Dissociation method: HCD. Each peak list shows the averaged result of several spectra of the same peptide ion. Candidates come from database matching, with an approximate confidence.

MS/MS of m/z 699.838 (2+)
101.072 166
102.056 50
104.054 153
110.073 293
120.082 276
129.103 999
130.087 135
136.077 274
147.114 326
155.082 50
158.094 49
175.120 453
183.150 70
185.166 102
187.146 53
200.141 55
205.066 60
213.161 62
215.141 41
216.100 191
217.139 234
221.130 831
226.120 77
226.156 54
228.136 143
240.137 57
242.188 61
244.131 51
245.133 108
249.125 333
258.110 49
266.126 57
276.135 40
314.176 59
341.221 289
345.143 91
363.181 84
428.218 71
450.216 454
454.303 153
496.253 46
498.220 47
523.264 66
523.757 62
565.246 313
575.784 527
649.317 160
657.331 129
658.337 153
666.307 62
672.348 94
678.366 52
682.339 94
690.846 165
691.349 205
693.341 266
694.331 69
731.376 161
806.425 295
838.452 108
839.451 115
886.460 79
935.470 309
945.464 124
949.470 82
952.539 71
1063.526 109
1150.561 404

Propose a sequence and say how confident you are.
  TFSQELKDSGMR [99%]

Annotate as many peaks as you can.
| m/z | ion |
|---|---|
| 175.120 | y1 |
| 363.181 | y3 |
| 450.216 | y4 |
| 565.246 | y5 |
| 693.341 | y6 |
| 806.425 | y7 |
| 935.470 | y8 |
| 1063.526 | y9 |
| 1150.561 | y10 |
| 575.784 | y10^2 |
| 649.317 | y11^2 |
| 249.125 | b2 |
| 949.470 | b8 |
| 158.094 | y1-NH3 |
| 523.264 | y9-H2O^2 |
| 523.757 | y9-NH3^2 |
| 221.130 | a2 |
| 216.100 | int(SQ) |
| 242.188 | int(LK) |
| 244.131 | int(KD) |
| 258.110 | int(QE) |
| 345.143 | int(SQE) |
| 101.072 | immonium Q |
| 102.056 | immonium E |
| 104.054 | immonium M |
| 120.082 | immonium F |

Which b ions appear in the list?
b2 and b8.